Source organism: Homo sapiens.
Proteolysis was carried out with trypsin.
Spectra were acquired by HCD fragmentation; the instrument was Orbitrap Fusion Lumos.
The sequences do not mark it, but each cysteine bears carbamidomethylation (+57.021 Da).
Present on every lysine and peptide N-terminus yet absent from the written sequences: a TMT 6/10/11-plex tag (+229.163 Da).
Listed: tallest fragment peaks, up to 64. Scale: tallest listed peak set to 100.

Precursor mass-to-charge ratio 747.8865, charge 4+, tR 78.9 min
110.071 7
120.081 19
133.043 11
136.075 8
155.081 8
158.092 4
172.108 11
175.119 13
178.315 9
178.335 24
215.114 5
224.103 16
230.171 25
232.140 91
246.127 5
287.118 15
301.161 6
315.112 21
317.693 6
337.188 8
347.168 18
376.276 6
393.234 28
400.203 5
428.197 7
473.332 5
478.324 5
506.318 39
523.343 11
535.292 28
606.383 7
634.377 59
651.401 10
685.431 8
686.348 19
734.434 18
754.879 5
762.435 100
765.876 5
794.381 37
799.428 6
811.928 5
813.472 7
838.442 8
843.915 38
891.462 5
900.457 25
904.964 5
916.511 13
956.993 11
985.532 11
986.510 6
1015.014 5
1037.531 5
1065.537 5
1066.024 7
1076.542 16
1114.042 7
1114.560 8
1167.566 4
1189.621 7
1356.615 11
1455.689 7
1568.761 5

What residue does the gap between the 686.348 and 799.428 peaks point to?
The residue matching the gap of 113.080 is leucine or isoleucine (L/I), residue mass 113.084.

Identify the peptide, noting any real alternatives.
YLQQPGCLLVGTNMDNRLPLEN[+0.9840]GR
Confidence in the match: confident

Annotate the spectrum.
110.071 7 unknown
120.081 19 unknown
133.043 11 imm C(cam)
136.075 8 imm Y
155.081 8 int. PG
158.092 4 y1-NH3
172.108 11 unknown
175.119 13 y1
178.315 9 unknown
178.335 24 unknown
215.114 5 y2-NH3
224.103 16 unknown
230.171 25 whole tag
232.140 91 y2
246.127 5 unknown
287.118 15 unknown
301.161 6 unknown
315.112 21 int. PGC
317.693 6 unknown
337.188 8 unknown
347.168 18 y3
376.276 6 unknown
393.234 28 b1
400.203 5 unknown
428.197 7 int. PGCL
473.332 5 unknown
478.324 5 a2
506.318 39 b2
523.343 11 unknown
535.292 28 y9++
606.383 7 a3
634.377 59 b3
651.401 10 unknown
685.431 8 unknown
686.348 19 y6
734.434 18 unknown
754.879 5 unknown
762.435 100 b4
765.876 5 y13++
794.381 37 y14++
799.428 6 y7
811.928 5 unknown
813.472 7 unknown
838.442 8 unknown
843.915 38 y15++
891.462 5 y16-H2O++
900.457 25 y16++
904.964 5 unknown
916.511 13 b6
956.993 11 y17++
985.532 11 unknown
986.510 6 unknown
1015.014 5 unknown
1037.531 5 unknown
1065.537 5 unknown
1066.024 7 unknown
1076.542 16 b7
1114.042 7 y20++
1114.560 8 unknown
1167.566 4 y10-NH3
1189.621 7 b8
1356.615 11 unknown
1455.689 7 unknown
1568.761 5 unknown

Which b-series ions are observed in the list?
b1, b2, b3, b4, b6, b7 and b8.

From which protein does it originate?
Glycerol-3-phosphate phosphatase (PGP, A6NDG6), residues 187 to 210.

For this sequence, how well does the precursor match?
With a calculated m/z of 747.8863, the error comes to +0.3 ppm.